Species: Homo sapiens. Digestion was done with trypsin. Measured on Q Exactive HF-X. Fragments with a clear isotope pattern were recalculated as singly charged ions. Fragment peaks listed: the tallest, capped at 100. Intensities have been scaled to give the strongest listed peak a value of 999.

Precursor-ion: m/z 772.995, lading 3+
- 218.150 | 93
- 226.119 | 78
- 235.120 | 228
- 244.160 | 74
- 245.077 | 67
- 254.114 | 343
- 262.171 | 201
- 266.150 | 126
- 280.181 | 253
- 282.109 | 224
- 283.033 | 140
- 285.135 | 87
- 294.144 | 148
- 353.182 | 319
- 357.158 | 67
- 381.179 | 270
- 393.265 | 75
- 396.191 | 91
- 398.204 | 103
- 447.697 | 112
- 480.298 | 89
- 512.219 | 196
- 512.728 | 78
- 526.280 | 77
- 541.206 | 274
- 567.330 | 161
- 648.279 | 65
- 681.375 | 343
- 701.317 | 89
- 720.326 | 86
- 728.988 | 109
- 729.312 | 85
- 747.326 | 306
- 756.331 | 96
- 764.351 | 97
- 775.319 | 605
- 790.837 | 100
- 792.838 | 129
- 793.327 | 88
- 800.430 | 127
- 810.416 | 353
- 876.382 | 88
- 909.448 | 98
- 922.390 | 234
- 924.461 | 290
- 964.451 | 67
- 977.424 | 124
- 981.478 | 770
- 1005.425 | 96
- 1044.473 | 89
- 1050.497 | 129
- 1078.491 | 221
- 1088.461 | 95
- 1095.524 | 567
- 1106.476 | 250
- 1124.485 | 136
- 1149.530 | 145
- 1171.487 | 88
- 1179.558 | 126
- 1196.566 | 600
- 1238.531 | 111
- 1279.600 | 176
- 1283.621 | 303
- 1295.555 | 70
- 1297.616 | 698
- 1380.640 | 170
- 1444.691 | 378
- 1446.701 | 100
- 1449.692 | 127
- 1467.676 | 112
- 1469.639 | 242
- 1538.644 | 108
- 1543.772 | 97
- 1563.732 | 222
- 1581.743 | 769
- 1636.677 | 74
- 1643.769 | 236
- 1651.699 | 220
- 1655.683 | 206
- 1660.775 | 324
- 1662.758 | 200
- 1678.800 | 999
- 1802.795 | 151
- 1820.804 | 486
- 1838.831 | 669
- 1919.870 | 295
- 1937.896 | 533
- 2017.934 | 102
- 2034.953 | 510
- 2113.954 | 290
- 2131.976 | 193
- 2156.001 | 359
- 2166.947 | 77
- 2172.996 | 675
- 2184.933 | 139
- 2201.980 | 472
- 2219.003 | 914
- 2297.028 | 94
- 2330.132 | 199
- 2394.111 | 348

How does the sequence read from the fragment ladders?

The neutral mass of the precursor (m/z 772.995, 3+) is 2315.963 Da.

For the y series, read from the C-terminus and start from water plus a proton (19.018):
y(n) 280.181: +261.163 = a gap, left open
y(n) 393.265: +113.084 = L/I
y(n) 480.298: +87.033 = S
y(n) 567.330: +87.032 = S
y(n) 681.375: +114.045 = N
y(n) 810.416: +129.041 = E
y(n) 924.461: +114.045 = N
y(n) 981.478: +57.017 = G
y(n) 1095.524: +114.046 = N
y(n) 1196.566: +101.042 = T
y(n) 1297.616: +101.050 = T
y(n) 1444.691: +147.075 = F
y(n) 1581.743: +137.052 = H
y(n) 1678.800: +97.057 = P
y(n) 1838.831: +160.031 = C(+57.02)
y(n) 1937.896: +99.065 = V
y(n) 2034.953: +97.057 = P
Step from the final y ion to the whole peptide (MH+): 282.02 = a gap, left open

From these steps alone: <282.02>PVC(+57.02)PHFTTNGNENSSL<261.163>. L is written for L/I.

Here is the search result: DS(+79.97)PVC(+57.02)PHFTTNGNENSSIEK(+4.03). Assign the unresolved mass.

282.02 Da is DS(+79.97), whose residues add up to 282.025.
261.163 Da is EK(+4.03), whose residues add up to 261.163.
Total: 2315.967 Da calculated, 2315.963 Da from the precursor.

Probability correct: 99%
Peaks accounted for:
- 280.181: y2
- 393.265: y3
- 480.298: y4
- 567.330: y5
- 681.375: y6
- 810.416: y7
- 924.461: y8
- 981.478: y9
- 1095.524: y10
- 1196.566: y11
- 1297.616: y12
- 1444.691: y13
- 1581.743: y14
- 1678.800: y15
- 1838.831: y16
- 1937.896: y17
- 2034.953: y18
- 283.033: b2
- 262.171: y2-H2O
- 964.451: y9-NH3
- 1078.491: y10-NH3
- 1279.600: y12-H2O
- 1563.732: y14-H2O
- 1660.775: y15-H2O
- 1820.804: y16-H2O
- 1919.870: y17-H2O
- 2017.934: y18-NH3
- 2184.933: y19-NH3
- 282.109: b3-H3PO4
- 381.179: b4-H3PO4
- 541.206: b5-H3PO4
- 775.319: b7-H3PO4
- 922.390: b8-H3PO4
- 512.219: b9-H3PO4 2+
- 1124.485: b10-H3PO4
- 1238.531: b11-H3PO4
- 1295.555: b12-H3PO4
- 648.279: b12-H3PO4 2+
- 1538.644: b14-H3PO4
- 235.120: int(PH)
- 285.135: int(HF)
- 357.158: int(PVC(+57.02))